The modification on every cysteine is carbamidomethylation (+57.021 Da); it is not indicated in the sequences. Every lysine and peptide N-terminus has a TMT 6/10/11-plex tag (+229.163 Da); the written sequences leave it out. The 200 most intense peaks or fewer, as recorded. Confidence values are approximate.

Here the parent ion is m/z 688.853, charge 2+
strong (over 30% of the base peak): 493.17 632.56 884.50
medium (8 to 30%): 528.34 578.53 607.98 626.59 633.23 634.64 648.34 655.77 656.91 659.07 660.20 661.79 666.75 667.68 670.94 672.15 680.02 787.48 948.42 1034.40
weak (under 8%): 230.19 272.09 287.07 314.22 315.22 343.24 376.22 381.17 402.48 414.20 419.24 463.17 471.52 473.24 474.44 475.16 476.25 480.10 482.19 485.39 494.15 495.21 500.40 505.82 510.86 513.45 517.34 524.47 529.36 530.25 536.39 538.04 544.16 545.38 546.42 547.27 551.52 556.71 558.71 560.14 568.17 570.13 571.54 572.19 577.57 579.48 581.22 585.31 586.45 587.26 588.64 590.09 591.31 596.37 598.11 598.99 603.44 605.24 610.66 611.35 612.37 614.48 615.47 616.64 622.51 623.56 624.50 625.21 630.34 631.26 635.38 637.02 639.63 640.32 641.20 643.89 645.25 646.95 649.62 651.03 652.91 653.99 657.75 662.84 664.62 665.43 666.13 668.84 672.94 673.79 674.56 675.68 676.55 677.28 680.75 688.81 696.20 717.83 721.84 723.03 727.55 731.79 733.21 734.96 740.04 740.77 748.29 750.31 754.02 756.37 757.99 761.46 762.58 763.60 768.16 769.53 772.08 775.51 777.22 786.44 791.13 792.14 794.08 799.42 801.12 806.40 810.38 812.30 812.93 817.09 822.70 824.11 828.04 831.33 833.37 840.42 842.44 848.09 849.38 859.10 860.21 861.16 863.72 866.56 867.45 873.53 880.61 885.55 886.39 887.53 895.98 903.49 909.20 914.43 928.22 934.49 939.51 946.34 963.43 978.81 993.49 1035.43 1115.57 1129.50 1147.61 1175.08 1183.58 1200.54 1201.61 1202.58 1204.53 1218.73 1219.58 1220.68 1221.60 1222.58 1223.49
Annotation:
- a1, 315.22
- b1, 343.24
- b2, 414.20
- y5-H2O, 475.16
- y5-H2O iso1, 476.25
- y5, 493.17
- y5 iso1, 494.15
- a3, 500.40
- b3, 528.34
- b3 iso1, 529.36
- b4, 585.31
- b5-NH3, 665.43
- p-H2O 2+, 680.02
- y9, 849.38
- b7-NH3, 867.45
- b7, 884.50
- b7 iso1, 885.55
- y10-NH3, 946.34
- y10, 963.43
- y11, 1034.40
- y11 iso1, 1035.43
Proposed sequence: LANGPSN(deam)GSSSR (confidence 98%)
Modified residues: deamidation on N7; Molecular formula: C52[13C]4H94N17[15N]O22; Taxon: Mus musculus

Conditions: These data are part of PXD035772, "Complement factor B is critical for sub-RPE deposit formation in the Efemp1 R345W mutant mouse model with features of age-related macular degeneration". The sample comes from Mus musculus. The proteins underwent trypsin digestion. Fragmentation: CID; instrument: Orbitrap Fusion Lumos. The fragment scans are low resolution (about ±0.5 m/z).